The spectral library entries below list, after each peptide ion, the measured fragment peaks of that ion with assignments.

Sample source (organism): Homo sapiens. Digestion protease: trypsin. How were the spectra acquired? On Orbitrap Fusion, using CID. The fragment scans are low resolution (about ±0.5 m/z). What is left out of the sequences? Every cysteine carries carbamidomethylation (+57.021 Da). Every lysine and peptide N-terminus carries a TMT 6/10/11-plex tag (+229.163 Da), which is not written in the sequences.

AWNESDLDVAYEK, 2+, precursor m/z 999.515
376.18 80 y1
473.34 51
668.32 75 y3
728.29 140
728.99 74
730.27 115 b4
817.63 83
838.50 147 y5
847.61 68
869.93 87
897.08 48
916.15 49
932.43 287 b6
939.66 51
953.50 77 y6
955.19 59
958.04 64
963.64 46
969.42 59
972.85 67
973.98 53
977.40 54
981.36 59
982.27 97
983.06 54
986.90 53
987.93 61
990.63 84 precursor-18^2
1066.60 197 y7
1133.99 54
1160.51 257 b8
1259.68 81 b9
1268.73 56 y9
1270.39 999
1271.21 439
1278.05 53
1330.63 60 b10
1511.64 70 y11
1622.74 60 b12
1842.90 60
Posterior probability: 0.99

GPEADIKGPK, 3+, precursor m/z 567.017
175.11 49
230.11 100
444.40 72 y4^2
501.02 999 y5^2
502.01 95
513.28 87 b3
514.78 96
530.35 52 y3
532.05 31
545.37 38
549.37 39 y6-18^2
558.62 111 y6^2
561.35 99 precursor-18^3
584.45 31 b4
585.30 70
586.16 94
594.15 85 y7^2
614.13 47 b8^2
699.34 375 b5
700.43 119 b5+i
707.10 101 y9^2
707.86 38
717.58 31
735.83 151
762.74 55
763.57 29
771.24 289
772.14 436
773.08 245
774.20 57
804.38 43
812.49 28 b6
845.59 39
887.60 37 y4
905.55 43
959.57 42
960.48 175
962.70 29
978.51 41
979.48 47
Posterior probability: 0.99

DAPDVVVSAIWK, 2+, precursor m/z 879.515
345.16 485 b1
376.23 359 y1
416.21 482 b2
562.39 930 y2
628.34 915 b4
636.45 134
658.40 389 y3-17
675.43 223 y3
727.38 397 b5
746.54 212 y4
781.70 151
800.40 149
820.13 136
826.47 378 b6
833.52 539 y5
858.65 287
864.21 152
866.39 250
870.69 624 precursor-18^2
905.97 173
911.59 128
923.77 139
925.62 490 b7
932.58 444 y6
961.22 156
963.11 221
994.45 140 b8-18
1012.64 180 b8
1015.74 145
1031.62 365 y7
1057.79 191
1059.12 188
1083.59 217 b9
1130.71 999 y8
1196.72 451 b10
1207.63 145
1245.75 186 y9
1342.86 569 y10
1413.89 274 y11
1599.97 146
Posterior probability: 0.99

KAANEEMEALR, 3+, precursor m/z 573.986
175.14 154 y1
230.20 122
315.65 109
359.28 366 y3
365.33 182 b3^2
376.25 244
473.31 162
474.33 148
485.38 103
486.86 271 b5^2
543.46 218
551.49 381 b6^2
552.94 155
556.41 139
557.51 168
560.50 101
565.49 999
568.38 576 precursor-18^3
588.41 113
616.76 178 b7^2
617.53 164
619.39 112 y5
681.55 824 b8^2
682.50 196
702.92 138
713.37 241
714.49 139
717.01 576 b9^2
717.85 124
748.37 162 y6
772.55 102
773.74 124 b10^2
774.61 111
781.32 118
782.10 603
782.85 231
783.58 390
989.60 149
991.59 140 y8
992.63 106 y8+i
Posterior probability: 0.99

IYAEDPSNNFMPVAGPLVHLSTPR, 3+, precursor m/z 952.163
460.24 92 y4
560.22 143
573.37 105 y5
574.50 113 y11^2
608.69 91
617.51 412 y17^3 or b9^2
672.63 694 y13^2
673.54 110
682.07 119
690.82 867 b10^2
691.49 771
706.43 136 b4
710.37 246 y6
711.34 93 y6+i
738.04 208 y14^2
809.51 78 y7
821.45 999 b5
822.41 312 b5+i
1017.74 721 y19^2
1018.61 167
1019.62 245 y9
1020.60 130 y9+i
1076.68 454 y10
1077.67 235 y10+i
1119.57 101 b8
1141.79 127 b19^2
1147.69 206 y11
1148.69 131 y11+i
1198.27 122 b20^2
1233.67 105 b9
1241.84 115 b21^2
1292.64 121 b22^2
1343.85 937 y13
1344.80 656 y13+i
1345.79 121
1380.71 145 b10
1381.67 79 b10+i
1474.85 118 y14
1511.77 435 b11
1512.74 288 b11+i
Posterior probability: 0.99